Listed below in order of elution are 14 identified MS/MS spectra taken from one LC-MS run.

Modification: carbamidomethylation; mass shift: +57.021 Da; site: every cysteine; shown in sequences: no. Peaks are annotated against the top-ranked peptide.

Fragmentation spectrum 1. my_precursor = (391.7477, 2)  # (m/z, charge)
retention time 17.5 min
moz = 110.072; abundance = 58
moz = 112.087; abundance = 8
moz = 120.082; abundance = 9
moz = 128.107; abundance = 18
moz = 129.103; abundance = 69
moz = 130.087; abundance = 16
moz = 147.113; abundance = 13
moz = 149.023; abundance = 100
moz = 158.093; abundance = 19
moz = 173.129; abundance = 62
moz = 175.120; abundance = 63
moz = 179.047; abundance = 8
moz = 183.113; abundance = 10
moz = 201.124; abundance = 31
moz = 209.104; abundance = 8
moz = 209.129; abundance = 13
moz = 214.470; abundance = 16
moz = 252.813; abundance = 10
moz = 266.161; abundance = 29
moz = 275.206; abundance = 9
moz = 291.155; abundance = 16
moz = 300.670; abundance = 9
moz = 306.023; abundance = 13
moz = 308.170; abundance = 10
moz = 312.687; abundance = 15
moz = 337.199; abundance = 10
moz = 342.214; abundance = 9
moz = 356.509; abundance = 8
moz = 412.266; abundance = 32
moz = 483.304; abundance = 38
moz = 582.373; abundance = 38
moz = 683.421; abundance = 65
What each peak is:
  129.103 y1-18
  683.421 y6
  173.129 a2
  110.072 immonium H
  582.373 y5
  483.304 y4
  412.266 y3
  201.124 b2
  266.161 internal HK
  130.087 y1-17
  147.113 y1
  337.199 internal AHK
  308.170 internal VAH
  183.113 b2-18
  342.214 y6(2+)
  275.206 y2
  209.104 internal AH
Leading candidate: VTVAHKK (confidence 99%)
Molecular formula: C35H63N11O9; Bonds covered: 6 of 6; Order taken from the database: none

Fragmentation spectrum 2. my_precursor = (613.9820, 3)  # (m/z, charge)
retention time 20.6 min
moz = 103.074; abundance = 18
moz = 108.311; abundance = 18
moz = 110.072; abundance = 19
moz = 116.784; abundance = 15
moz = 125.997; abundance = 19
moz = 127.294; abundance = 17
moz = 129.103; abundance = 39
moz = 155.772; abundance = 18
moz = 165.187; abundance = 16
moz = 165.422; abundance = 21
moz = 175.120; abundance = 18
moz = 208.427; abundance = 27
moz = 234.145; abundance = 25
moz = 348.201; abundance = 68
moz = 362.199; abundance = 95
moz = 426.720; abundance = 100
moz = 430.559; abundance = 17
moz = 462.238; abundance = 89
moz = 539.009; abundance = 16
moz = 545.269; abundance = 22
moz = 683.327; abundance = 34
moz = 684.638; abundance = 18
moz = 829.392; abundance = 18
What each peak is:
  426.720 b7(2+)
  362.199 y3
  462.238 b8(2+)
  129.103 y1-18
  683.327 b12(2+)
  234.145 y2
  110.072 immonium H
Leading candidate: KRTAEHEAAQQDLQSK (confidence 90%)
Molecular formula: C75H126N26O28; Bonds covered: 5 of 15; Order taken from the database: K1-E7, A9-D12, S15-K16

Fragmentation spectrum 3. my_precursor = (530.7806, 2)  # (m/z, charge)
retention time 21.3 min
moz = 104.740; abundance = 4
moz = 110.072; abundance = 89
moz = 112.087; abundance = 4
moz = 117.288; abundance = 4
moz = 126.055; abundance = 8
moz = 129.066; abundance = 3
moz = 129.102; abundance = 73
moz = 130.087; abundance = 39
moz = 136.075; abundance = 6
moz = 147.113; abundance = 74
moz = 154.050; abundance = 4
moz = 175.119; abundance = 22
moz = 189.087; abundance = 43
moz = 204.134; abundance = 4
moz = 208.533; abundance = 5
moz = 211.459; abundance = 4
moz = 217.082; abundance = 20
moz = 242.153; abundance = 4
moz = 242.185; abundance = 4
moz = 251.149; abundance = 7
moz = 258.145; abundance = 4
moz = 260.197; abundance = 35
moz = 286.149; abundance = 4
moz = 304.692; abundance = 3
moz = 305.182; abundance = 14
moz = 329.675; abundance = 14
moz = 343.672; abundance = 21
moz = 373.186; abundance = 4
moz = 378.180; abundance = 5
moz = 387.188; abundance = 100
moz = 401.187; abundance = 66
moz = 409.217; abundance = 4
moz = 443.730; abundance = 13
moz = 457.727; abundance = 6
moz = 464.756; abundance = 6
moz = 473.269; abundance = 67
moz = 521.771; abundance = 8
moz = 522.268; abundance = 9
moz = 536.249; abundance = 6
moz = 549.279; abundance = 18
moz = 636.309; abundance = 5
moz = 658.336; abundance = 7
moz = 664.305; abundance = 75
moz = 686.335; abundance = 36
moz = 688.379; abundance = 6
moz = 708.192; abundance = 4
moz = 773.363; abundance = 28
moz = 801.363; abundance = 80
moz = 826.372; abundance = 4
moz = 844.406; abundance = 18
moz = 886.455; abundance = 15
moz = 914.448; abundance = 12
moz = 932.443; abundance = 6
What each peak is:
  110.072 immonium H
  801.363 b6
  664.305 b5
  147.113 y1
  129.102 y1-18
  473.269 y7(2+)
  401.187 b6(2+)
  189.087 a2
  130.087 y1-17
  260.197 y2
  217.082 b2
  549.279 internal TRYQ
  886.455 a7
  914.448 b7
  522.268 parent-17(2+)
  521.771 parent-18(2+)
  251.149 internal HL
  457.727 b7(2+)
  464.756 y7-17(2+)
  688.379 y5
  536.249 b4
  136.075 immonium Y
  636.309 a5
  373.186 b3
  112.087 immonium R-17
  242.185 y2-18
Leading candidate: DTRYQHLK (confidence 99%)
Molecular formula: C46H73N15O14; Bonds covered: 7 of 7; Order taken from the database: none

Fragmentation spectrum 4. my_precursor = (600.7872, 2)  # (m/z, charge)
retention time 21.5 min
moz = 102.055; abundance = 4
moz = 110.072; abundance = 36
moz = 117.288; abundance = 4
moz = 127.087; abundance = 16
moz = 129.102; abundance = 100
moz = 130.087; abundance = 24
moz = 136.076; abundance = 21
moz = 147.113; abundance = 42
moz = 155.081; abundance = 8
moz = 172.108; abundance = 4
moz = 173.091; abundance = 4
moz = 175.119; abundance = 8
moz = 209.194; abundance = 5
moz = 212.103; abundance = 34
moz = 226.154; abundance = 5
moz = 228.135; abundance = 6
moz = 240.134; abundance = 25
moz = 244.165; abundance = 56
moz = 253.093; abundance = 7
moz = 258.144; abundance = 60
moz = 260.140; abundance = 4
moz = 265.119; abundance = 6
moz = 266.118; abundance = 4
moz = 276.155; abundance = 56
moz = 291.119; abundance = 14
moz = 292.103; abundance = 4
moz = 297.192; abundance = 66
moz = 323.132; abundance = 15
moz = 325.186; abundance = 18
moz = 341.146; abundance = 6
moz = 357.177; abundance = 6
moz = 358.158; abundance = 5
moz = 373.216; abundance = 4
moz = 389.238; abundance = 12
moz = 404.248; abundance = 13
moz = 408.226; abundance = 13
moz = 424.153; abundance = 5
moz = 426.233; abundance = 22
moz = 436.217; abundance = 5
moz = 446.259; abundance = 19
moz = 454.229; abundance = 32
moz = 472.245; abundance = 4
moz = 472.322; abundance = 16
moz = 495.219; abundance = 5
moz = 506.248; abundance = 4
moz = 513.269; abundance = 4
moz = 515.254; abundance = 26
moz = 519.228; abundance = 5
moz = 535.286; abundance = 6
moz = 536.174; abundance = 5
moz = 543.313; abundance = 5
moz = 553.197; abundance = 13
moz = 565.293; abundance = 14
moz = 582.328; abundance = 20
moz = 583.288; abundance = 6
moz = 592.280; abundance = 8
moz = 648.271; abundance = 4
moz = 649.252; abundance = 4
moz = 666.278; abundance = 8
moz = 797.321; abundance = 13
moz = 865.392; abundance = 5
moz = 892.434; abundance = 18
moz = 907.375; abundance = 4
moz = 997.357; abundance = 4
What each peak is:
  129.102 y1-18
  258.144 y2-18
  276.155 y2
  147.113 y1
  110.072 immonium H
  515.254 y8(2+)
  130.087 y1-17
  892.434 y7
  291.119 b3-18
  404.248 y3
  797.321 b7
  553.197 b5
  666.278 b6
  592.280 parent-17(2+)
  535.286 y4
  424.153 b4
  358.158 internal DEL
  536.174 b5-17
  495.219 internal HDEL
  519.228 b9-17(2+)
  648.271 b6-18
  292.103 b3-17
  102.055 immonium E
  506.248 y8-18(2+)
  649.252 b6-17
Leading candidate: GNHDELMKEK (confidence 99%)
Molecular formula: C49H81N15O18S; Bonds covered: 8 of 9; Order taken from the database: G1-N2

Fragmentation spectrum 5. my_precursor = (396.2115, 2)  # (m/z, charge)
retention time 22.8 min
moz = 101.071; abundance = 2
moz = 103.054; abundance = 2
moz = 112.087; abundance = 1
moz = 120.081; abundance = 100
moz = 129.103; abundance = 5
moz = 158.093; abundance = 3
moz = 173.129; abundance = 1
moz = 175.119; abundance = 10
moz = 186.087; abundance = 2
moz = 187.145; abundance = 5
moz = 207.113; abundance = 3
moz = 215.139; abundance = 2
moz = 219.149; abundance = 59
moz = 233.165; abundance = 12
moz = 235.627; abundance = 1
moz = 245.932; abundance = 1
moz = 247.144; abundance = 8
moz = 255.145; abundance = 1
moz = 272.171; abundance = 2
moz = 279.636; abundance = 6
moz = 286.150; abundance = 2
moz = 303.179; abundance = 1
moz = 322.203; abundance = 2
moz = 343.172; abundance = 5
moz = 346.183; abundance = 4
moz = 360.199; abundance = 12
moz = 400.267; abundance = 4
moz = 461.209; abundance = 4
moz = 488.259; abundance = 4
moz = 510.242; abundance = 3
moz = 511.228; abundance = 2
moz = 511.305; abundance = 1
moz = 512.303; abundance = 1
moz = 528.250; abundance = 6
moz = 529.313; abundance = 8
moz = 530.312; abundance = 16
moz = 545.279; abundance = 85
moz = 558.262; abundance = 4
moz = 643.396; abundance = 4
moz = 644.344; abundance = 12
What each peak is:
  120.081 immonium F
  545.279 y6
  219.149 a2
  360.199 y4
  644.344 y7
  175.119 y1
  247.144 b2
  343.172 y4-17
  488.259 y5
  158.093 y1-17
  186.087 internal GQ
  101.071 immonium Q
  112.087 immonium R-17
  303.179 y3
Leading candidate: FVGQGGAR (confidence 99%)
Molecular formula: C34H54N12O10; Bonds covered: 6 of 7; Order taken from the database: G6-A7

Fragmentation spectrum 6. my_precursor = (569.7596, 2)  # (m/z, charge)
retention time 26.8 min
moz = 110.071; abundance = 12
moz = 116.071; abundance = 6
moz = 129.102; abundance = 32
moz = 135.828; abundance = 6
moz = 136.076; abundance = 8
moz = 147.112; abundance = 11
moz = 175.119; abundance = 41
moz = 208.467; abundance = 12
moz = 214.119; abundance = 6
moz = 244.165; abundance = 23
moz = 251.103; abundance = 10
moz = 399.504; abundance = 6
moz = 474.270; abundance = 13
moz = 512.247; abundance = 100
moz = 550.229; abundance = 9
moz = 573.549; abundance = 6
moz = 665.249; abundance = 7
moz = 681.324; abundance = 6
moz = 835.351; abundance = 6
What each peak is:
  512.247 y8(2+)
  175.119 y1
  474.270 y4
  251.103 a2
  550.229 b4
  136.076 immonium Y
  665.249 b5
  835.351 b7
Leading candidate: DYRDDVAER (confidence 99%)
Molecular formula: C46H71N15O19; Bonds covered: 5 of 8; Order taken from the database: Y2-D4, V6-A7

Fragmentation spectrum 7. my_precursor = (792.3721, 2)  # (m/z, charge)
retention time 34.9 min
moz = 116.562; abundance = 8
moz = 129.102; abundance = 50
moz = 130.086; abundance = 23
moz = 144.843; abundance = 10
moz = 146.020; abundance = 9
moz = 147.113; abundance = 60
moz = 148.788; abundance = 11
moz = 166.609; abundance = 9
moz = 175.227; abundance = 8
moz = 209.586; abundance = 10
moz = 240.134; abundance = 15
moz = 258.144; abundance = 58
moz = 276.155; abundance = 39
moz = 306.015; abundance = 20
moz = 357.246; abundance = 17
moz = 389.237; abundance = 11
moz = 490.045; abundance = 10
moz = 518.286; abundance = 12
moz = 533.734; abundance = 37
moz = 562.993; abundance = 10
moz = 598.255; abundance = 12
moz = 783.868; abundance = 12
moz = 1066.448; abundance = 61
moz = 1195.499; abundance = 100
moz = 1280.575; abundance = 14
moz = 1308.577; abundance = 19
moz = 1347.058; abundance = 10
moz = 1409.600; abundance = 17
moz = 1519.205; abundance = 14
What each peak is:
  1195.499 b10
  1066.448 b9
  147.113 y1
  258.144 y2-18
  129.102 y1-18
  276.155 y2
  533.734 b9(2+)
  130.086 y1-17
  1308.577 b11
  598.255 b10(2+)
  518.286 y4
  389.237 y3
Leading candidate: YGRENVTMDEIEK (confidence 90%)
Molecular formula: C66H106N18O25S; Bonds covered: 4 of 12; Order taken from the database: Y1-D9

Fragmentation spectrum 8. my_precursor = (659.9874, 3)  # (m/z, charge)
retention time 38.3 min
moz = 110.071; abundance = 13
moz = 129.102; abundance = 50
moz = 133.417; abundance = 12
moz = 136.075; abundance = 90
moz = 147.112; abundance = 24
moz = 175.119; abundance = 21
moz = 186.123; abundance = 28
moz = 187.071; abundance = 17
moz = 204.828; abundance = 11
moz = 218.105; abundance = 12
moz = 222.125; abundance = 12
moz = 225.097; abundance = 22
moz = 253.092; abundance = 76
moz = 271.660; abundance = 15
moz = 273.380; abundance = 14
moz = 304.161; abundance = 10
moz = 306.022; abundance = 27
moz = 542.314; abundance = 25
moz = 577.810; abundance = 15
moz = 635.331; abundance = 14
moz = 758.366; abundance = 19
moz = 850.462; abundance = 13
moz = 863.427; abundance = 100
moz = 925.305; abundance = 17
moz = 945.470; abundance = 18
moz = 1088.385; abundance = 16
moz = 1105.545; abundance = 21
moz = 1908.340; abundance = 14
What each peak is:
  863.427 y15(2+)
  253.092 b2
  542.314 y4
  225.097 a2
  175.119 y1
  758.366 y13(2+)
  271.660 y4(2+)
  577.810 y10(2+)
  635.331 y11(2+)
  850.462 y7-17
  110.071 immonium H
Leading candidate: DHPLMDDSVTPIDNRPR (confidence 90%)
Molecular formula: C82H132N26O29S; Bonds covered: 6 of 16; Order taken from the database: D1-H2, P3-L4, M5-D6, S8-D13, N14-P16

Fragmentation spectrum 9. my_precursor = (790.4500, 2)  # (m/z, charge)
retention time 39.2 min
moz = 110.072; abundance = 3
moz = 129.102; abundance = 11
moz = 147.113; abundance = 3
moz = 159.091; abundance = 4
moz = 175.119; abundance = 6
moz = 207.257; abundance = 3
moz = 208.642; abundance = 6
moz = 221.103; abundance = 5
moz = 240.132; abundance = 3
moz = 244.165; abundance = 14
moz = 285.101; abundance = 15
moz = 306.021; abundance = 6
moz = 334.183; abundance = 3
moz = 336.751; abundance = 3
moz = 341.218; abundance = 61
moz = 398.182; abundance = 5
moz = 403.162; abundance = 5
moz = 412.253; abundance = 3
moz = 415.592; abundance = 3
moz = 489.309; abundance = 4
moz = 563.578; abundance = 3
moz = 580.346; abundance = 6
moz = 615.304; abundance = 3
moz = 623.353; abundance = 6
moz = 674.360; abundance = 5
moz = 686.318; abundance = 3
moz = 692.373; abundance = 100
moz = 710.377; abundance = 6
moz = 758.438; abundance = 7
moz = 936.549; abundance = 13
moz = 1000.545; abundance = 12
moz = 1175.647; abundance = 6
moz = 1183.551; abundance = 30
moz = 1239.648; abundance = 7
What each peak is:
  341.218 y3
  244.165 y2
  936.549 y10
  1000.545 b10
  129.102 y1-18
  580.346 y6
  412.253 y4
  240.132 internal PAA
  147.113 y1
Leading candidate: KPM(+15.99)SLASGLVPAAPPK (confidence 90%)
Molecular formula: C71H122N18O20S; Bonds covered: 6 of 15; Order taken from the database: K1-A6, S7-V10, P11-A12

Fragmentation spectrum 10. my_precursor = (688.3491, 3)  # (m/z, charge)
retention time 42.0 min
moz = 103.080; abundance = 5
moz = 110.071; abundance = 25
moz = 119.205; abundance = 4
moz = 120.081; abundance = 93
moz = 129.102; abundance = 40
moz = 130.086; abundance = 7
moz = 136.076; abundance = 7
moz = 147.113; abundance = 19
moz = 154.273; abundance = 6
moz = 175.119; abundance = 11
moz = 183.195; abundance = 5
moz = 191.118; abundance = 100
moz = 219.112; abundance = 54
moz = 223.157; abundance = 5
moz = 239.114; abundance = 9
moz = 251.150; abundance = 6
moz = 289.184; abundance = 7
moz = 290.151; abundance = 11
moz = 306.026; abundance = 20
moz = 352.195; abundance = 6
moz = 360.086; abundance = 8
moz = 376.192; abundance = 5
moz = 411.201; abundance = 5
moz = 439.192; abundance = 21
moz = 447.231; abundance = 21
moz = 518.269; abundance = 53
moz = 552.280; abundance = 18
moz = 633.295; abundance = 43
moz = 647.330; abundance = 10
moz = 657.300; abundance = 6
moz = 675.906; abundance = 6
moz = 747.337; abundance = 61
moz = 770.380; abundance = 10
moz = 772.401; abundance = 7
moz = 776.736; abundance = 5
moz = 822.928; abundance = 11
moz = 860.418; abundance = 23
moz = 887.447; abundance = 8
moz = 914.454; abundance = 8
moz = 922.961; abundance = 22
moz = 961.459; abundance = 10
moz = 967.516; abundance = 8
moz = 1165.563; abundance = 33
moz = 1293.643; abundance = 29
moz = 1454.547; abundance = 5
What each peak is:
  191.118 a2
  120.081 immonium F
  747.337 y7
  219.112 b2
  518.269 y5
  633.295 y6
  1165.563 y11
  1293.643 y12
  110.071 immonium H
  860.418 y8
  922.961 y17(2+)
  447.231 y4
  439.192 internal AETH
  290.151 b3
  822.928 y15(2+)
  175.119 y1
  647.330 y12(2+)
  770.380 b7
  961.459 y9
  239.114 internal TH
  887.447 y16(2+)
  914.454 y17-17(2+)
  772.401 y14(2+)
  352.195 internal THI
  657.300 b6
  251.150 internal HI
  376.192 y3
  223.157 internal HI-28
Leading candidate: AFAETHIKGFTLNDAANSR (confidence 99%)
Molecular formula: C90H139N27O29; Bonds covered: 15 of 18; Order taken from the database: A1-F2, G9-F10, N17-S18

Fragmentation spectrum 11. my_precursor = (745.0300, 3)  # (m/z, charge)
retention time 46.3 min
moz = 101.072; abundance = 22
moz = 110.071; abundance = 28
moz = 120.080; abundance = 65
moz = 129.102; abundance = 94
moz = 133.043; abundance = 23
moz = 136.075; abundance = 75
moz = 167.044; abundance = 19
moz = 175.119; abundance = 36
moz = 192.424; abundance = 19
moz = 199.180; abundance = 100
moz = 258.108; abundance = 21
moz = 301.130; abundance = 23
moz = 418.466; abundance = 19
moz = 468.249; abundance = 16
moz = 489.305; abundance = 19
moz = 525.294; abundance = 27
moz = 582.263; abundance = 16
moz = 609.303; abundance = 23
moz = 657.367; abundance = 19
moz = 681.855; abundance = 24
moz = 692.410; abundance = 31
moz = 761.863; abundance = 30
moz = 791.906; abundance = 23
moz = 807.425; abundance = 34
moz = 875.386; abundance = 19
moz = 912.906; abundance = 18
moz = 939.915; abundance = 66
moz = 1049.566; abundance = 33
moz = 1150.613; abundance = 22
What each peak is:
  199.180 a2
  136.075 immonium Y
  939.915 y16(2+)
  120.080 immonium F
  175.119 y1
  807.425 y7
  1049.566 y10
  692.410 y6
  525.294 y10(2+)
  133.043 immonium C(cam)
  1150.613 y11
  101.072 immonium Q
  258.108 internal QE
  875.386 y15(2+)
Leading candidate: LLQEYCM(+15.99)ETGGKDGTFLVR (confidence 90%)
Molecular formula: C96H153N25O32S2; Bonds covered: 7 of 18; Order taken from the database: L1-Q3, Y5-E8, G10-K12, G14-V18

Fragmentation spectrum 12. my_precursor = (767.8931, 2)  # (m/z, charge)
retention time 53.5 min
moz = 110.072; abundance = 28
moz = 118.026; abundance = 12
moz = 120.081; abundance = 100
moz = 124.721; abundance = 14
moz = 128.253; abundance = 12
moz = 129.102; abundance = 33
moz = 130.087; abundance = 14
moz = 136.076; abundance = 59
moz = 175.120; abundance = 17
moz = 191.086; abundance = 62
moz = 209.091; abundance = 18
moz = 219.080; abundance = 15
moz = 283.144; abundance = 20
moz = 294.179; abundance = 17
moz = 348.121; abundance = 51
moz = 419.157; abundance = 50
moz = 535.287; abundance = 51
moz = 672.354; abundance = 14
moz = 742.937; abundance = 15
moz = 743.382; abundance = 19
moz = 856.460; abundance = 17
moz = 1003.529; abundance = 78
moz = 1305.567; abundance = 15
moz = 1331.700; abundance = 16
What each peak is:
  120.081 immonium F
  1003.529 y9
  191.086 a2
  348.121 b3
  535.287 y5
  419.157 b4
  129.102 y1-18
  110.072 immonium H
  743.382 y7
  294.179 y2
  856.460 y8
  219.080 b2
  130.087 y1-17
  672.354 y6
Leading candidate: SMEAIFLAHGPSFK (confidence 99%)
Molecular formula: C71H107N17O19S; Bonds covered: 9 of 13; Order taken from the database: S1-M2, G10-S12, F13-K14

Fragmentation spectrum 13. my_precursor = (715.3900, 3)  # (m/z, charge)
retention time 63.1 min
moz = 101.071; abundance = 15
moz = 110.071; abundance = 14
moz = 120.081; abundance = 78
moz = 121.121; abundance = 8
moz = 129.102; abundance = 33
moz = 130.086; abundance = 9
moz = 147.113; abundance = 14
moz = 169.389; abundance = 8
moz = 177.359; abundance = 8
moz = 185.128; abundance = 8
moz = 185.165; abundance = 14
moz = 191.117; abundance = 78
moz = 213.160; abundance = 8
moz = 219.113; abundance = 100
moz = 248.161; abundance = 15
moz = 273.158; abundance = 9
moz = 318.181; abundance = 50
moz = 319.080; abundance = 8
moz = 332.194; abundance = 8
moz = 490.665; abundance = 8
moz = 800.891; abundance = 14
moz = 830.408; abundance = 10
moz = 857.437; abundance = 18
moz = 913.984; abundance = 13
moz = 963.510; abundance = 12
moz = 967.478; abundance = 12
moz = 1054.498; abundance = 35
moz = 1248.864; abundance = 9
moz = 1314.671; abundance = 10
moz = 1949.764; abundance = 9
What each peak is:
  219.113 b2
  191.117 a2
  120.081 immonium F
  318.181 b3
  1054.498 y9
  129.102 y1-18
  857.437 y15(2+)
  248.161 y2
  101.071 immonium Q
  800.891 y14(2+)
  147.113 y1
  110.071 immonium H
  185.165 internal VI-28
  913.984 y16(2+)
  967.478 y8
  963.510 y17(2+)
  1314.671 y11
  130.086 y1-17
  185.128 internal LA
  213.160 internal VI
Leading candidate: AFVILASQFLSHDPEQLTK (confidence 90%)
Molecular formula: C99H154N24O29; Bonds covered: 9 of 18; Order taken from the database: A1-F2, A6-Q8, F9-L10, H12-L17

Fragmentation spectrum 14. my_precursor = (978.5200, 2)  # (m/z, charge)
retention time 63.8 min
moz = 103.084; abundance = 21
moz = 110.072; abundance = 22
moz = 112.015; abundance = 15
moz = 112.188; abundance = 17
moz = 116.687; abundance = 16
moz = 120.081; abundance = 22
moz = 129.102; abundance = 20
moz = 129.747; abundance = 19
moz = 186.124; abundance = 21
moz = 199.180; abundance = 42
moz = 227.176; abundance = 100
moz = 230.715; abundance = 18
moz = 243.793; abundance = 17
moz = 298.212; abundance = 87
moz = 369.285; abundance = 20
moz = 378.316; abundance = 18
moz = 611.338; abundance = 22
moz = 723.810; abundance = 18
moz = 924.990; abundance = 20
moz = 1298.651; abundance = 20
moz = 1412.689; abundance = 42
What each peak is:
  227.176 b2
  298.212 b3
  199.180 a2
  1412.689 y12
  611.338 y5
  120.081 immonium F
  129.102 y1-18
  1298.651 y11
Leading candidate: LLAVFNSEQETITSLYK (confidence 90%)
Molecular formula: C89H142N20O29; Bonds covered: 5 of 16; Order taken from the database: V4-F5, S7-I12, T13-K17

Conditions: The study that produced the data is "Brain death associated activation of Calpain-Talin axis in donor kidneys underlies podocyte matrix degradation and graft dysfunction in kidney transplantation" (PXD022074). organism=Homo sapiens. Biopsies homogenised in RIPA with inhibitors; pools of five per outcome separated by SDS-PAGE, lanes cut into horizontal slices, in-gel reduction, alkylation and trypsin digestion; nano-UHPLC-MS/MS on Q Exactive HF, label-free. Recorded for this sample: run type: fraction series; material: kidney cortex biopsy, pooled; fraction: gel slice 06. The sample was digested using trypsin. Tandem mass spectra were obtained on Q Exactive HF.